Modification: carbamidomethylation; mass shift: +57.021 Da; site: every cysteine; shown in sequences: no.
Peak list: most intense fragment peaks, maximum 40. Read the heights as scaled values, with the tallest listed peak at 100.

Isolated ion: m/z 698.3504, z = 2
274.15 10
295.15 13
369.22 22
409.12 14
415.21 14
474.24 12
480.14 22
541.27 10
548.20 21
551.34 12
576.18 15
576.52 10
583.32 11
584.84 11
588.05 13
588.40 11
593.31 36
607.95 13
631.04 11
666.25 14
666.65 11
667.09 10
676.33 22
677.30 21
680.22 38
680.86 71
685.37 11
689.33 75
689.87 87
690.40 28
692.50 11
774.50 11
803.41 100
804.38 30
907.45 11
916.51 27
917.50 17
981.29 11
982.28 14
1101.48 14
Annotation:
| m/z | ion |
|---|---|
| 274.15 | y2 |
| 474.24 | y4 |
| 588.40 | y5 |
| 803.41 | y7 |
| 916.51 | y8 |
| 1101.48 | y10 |
| 551.34 | y10²⁺ |
| 295.15 | b2 |
| 409.12 | b3 |
| 480.14 | b4 |
| 593.31 | b5 |
| 576.18 | b5-NH3 |
| 676.33 | b6-H2O |
| 689.33 | precursor-H2O²⁺ |
| 804.38 | y7 isotope |
| 917.50 | y8 isotope |
Interpretation: FFNALTNNEAVR
Estimated confidence: confident
Molecular formula: C62H94N18O19
Monoisotopic mass: 1394.6943 Da
Cleavages seen: 7 of 11
Protein: ATP-dependent transporter ycf16 (AB1Y20_011641, A0AB34IKD3)
Taxon: Prymnesium parvum
Order taken from the database: T6-N7, E9-A10, V11-R12

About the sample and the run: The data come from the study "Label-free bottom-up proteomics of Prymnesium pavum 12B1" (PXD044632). The sample is from Prymnesium parvum. Experimental condition: strain: 12B1; material: lyophilized cell pellet; extract: tryptic peptides (urea/SDS lysate). Peptides were produced with trypsin as the protease. Acquisition details: instrument Orbitrap Fusion, fragmentation CID. Fragment tolerance: 0.5 m/z.